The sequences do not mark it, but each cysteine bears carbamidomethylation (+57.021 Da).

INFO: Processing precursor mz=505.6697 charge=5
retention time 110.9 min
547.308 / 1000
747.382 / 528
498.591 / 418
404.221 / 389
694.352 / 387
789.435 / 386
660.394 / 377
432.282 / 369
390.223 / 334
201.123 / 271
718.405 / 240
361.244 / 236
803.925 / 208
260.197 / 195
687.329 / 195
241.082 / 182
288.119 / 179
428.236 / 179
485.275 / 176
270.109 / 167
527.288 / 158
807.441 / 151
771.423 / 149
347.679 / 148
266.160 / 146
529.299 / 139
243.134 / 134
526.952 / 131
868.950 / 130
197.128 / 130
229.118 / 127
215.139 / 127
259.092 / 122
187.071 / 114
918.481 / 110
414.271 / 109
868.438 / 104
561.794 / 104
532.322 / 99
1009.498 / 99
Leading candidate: HKLEGEISDLKQDIEELDATLK, probability 0.99
Modifications: none
Elemental formula: C109H182N28O40
Theoretical neutral mass: 2523.3068 Da
Matched intensity: 82%
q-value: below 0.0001
Source protein: Myosin motor domain-containing protein (NEMVEDRAFT_v1g60683, A7RUF8)
Location: 223-244
Organism: Nematostella vectensis
Neutral mass: 2523.312 Da
Residues whose order the peaks leave open: H1-K2, L3-E6, S8-D9, K11-D13, L21-K22
Fragment matches: 260.197 = y2, 361.244 = y3, 432.282 = y4, 547.308 = y5, 660.394 = y6, 789.435 = y7, 918.481 = y8, 266.160 = b2, 694.352 = b6, 347.679 = b6^2, 807.441 = b7, 404.221 = b7^2, 1009.498 = b9, 561.794 = b10^2, 747.382 = b13^2, 498.591 = b13^3, 803.925 = b14^2, 414.271 = y4-H2O, 529.299 = y5-H2O, 771.423 = y7-H2O, 187.071 = EG internal, 197.128 = TL-H2O internal, 201.123 = IS internal, 215.139 = TL internal, 229.118 = DL internal, 241.082 = EE-H2O internal, 243.134 = LE internal, 259.092 = EE internal, 270.109 = DAT-H2O internal, 288.119 = DAT internal, 485.275 = DLKQ internal

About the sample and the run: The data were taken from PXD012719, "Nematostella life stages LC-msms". Sample: Nematostella vectensis. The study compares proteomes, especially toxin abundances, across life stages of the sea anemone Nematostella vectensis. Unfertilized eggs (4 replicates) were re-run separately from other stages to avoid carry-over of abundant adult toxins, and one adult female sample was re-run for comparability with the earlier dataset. The protease used was trypsin. Measured on Q Exactive (HCD).